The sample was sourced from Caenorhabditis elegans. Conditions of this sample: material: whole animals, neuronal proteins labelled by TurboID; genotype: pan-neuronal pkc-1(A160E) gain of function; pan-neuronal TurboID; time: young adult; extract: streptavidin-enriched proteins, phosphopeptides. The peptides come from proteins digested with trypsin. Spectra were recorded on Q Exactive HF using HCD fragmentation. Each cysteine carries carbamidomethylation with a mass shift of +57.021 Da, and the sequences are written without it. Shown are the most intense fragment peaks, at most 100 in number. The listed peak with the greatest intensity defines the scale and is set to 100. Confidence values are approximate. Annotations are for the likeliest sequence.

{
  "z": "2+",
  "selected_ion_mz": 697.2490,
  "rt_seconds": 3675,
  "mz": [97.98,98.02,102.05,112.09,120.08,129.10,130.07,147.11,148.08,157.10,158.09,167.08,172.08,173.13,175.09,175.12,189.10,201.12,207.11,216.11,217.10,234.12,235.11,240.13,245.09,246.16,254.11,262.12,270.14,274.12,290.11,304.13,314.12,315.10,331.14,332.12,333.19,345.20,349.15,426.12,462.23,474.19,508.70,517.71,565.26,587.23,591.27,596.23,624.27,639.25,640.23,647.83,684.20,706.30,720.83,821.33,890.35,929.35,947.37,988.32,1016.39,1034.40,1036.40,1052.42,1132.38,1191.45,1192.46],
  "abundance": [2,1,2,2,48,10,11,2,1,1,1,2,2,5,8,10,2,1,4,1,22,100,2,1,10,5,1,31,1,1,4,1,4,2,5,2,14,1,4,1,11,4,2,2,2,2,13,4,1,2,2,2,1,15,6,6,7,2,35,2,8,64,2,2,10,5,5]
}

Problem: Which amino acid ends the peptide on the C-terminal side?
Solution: It is arginine (R).

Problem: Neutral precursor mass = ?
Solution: 1392.483 Da, found by subtracting 1.00728 from the m/z and multiplying the difference by 2.

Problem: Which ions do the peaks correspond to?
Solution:
* 175.12 = y(1) +R
* 246.16 = y(2) +A
* 333.19 = y(3) +S
* 462.23 = y(4) +E
* 591.27 = y(5) +E
* 706.30 = y(6) +D
* 821.33 = y(7) +D
* 988.32 = y(8) +S(ph)
* 1132.38 = y(10) +SG
* 640.23 = y(11)^2 +F
* 262.12 = b(2) +NF
* 349.15 = b(3) +S
* 158.09 = y(1)-17
* 890.35 = y(8)-98
* 947.37 = y(9)-98
* 474.19 = y(9)-98^2
* 1034.40 = y(10)-98
* 517.71 = y(10)-98^2
* 245.09 = b(2)-17
* 331.14 = b(3)-18
* 332.12 = b(3)-17
* 234.12 = a(2)
* 207.11 = internal-FS-28
* 217.10 = internal-FS-18
* 235.11 = internal-FS
* 102.05 = imm. E
* 112.09 = imm. R-17
* 120.08 = imm. F

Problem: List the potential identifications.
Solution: NFSGS(ph)DDEESAR 0.99

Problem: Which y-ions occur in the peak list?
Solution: y1, y2, y3, y4, y5, y6, y7, y8, y10 and y11.

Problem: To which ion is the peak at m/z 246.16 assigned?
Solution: m/z 246.16 is assigned as y(2), that is, the last 2 residues (AR), charge 1+.

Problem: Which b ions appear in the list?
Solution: b2 and b3.

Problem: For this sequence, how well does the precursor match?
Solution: The computed m/z is 697.2488; the error is therefore +0.3 ppm.